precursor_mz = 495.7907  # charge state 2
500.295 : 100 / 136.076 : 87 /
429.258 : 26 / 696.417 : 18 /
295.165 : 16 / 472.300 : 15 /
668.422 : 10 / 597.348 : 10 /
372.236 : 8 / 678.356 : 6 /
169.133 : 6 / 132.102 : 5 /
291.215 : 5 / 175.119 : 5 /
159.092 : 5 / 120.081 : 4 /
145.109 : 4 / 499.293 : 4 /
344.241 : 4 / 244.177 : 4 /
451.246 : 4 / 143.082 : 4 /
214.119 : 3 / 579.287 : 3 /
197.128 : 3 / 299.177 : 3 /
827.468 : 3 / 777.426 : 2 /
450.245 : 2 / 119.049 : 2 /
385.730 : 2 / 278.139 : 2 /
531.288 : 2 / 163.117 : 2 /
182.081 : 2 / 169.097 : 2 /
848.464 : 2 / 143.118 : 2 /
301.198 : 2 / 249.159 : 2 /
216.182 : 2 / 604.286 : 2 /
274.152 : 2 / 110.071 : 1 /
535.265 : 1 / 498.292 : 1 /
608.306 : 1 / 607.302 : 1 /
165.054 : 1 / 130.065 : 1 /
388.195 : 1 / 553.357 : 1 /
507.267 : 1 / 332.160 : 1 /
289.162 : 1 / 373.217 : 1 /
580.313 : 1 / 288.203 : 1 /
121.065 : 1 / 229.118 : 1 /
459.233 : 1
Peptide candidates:
1. (+144.10)-VGAGAPVYL	very strong
Mods: an iTRAQ 4-plex tag on the N-terminus | Formula: C44[13C]3H75N10[15N]O12 | Theoretical neutral mass: 989.5668 Da | Precursor mass error: +0.1 ppm | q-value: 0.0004 | Order taken from the database: none
Peak labels: y1+ = 132.10 | imm. Y = 136.08 | tag ion = 145.11 | int. AP = 169.10 | int. PV-CO = 169.13 | int. PV = 197.13 | a1+ = 216.18 | b1+ = 244.18 | y2+ = 295.17 | b2+ = 301.20 | a3+ = 344.24 | b3+ = 372.24 | b4+ = 429.26 | a5+ = 472.30 | b5+ = 500.30 | b6+ = 597.35 | a7+ = 668.42 | b7+ = 696.42

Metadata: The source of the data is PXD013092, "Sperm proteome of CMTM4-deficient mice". Sample: Mus musculus. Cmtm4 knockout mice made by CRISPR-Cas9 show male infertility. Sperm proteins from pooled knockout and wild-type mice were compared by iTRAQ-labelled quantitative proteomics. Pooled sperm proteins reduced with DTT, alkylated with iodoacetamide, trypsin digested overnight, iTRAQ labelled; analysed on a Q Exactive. Sample conditions: material: sperm; itraq mix: Cmtm4 knockout and wild type. The sample was digested using trypsin. Note that the instrument was Q Exactive.